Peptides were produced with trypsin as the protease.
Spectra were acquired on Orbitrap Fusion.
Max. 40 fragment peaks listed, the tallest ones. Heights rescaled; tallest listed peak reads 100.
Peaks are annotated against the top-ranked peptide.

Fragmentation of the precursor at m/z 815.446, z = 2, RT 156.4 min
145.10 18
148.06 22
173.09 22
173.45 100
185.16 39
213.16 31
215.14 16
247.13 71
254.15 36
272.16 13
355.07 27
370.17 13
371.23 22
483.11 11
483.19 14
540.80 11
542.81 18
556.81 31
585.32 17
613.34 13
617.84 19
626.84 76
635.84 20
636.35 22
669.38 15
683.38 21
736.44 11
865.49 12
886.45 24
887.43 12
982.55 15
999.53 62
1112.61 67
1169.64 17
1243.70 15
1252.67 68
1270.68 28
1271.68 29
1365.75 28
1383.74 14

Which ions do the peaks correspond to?
148.06	y1 +E
247.13	y2 +V
982.55	y9
173.09	b2 +TA
886.45	b8
999.53	b9 +L
1112.61	b10 +L
556.81	b10++
1169.64	b11 +G
585.32	b11++
1270.68	b12 +T
635.84	b12++
1383.74	b13 +L
370.17	b4-H2O
1252.67	b12-H2O
626.84	b12-H2O++
1365.75	b13-H2O
683.38	b13-H2O++
145.10	a2
185.16	int LV-CO
213.16	int LV
215.14	int IT
254.15	int LGT-H2O
272.16	int LGT
371.23	int GTLV
636.35	b12++ isotope
1271.68	b12 isotope

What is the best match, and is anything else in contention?
  TASQFITHLLGTLVE (almost certain, 99%)

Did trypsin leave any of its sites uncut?
It has none.

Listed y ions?
y1, y2 and y9.